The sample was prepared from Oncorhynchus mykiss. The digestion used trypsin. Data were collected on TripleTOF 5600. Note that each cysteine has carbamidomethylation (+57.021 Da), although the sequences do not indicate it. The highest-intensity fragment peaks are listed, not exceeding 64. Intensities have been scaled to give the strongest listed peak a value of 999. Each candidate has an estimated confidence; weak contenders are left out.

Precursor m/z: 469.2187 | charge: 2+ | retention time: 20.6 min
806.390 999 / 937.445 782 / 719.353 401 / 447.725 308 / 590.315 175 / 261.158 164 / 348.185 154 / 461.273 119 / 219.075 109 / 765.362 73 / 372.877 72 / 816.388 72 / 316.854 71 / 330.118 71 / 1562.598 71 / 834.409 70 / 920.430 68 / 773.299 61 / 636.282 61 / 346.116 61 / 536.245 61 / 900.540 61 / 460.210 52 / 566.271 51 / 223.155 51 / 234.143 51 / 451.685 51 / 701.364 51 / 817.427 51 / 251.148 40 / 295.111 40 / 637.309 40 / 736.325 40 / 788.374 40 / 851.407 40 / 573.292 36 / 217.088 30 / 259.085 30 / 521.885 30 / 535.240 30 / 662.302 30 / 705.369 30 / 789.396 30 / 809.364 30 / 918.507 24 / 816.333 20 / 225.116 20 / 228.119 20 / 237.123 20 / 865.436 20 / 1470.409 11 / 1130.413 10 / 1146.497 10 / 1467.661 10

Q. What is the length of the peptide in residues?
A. The peptide is 9 residues long.

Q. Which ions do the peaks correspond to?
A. y3 +GGK (261.158) | y4 +S (348.185) | y5 +L (461.273) | y6 +E (590.315) | y7 +E (719.353) | y8 +S (806.390) | y6-17 (573.292) | y8-18 (788.374) | b3-18 (330.118) | b8-18 (773.299) | parent-18^2 (460.210)

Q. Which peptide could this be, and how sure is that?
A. MSEELSGGK
ID confidence: 99%

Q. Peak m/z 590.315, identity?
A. The ion y6 accounts for m/z 590.315: the last 6 residues (ELSGGK), charge 1+.

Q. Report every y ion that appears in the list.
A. y3, y4, y5, y6, y7 and y8.

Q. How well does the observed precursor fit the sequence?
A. The m/z should be 469.2184 in theory, so the error is +0.6 ppm.